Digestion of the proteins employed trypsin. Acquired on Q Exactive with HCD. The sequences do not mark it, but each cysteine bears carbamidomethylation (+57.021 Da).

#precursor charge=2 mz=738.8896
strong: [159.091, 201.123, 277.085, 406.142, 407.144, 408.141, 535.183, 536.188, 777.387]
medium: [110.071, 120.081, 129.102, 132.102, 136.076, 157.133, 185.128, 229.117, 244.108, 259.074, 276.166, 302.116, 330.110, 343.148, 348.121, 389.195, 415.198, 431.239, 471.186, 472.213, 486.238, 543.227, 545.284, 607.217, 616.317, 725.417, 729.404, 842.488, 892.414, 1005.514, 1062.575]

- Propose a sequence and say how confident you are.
  DIWGYIALNHFK
Assignment confidence: very high, 99%

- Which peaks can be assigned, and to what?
  imm(H)	110.071
imm(F)	120.081
y1-H2O	129.102
imm(Y)	136.076
imm(W)	159.091
a2	201.123
b2	229.117
b3	415.198
y3	431.239
b4	472.213
y4	545.284
y10-NH3 2+	616.317
y6	729.404
y7	842.488
y9	1062.575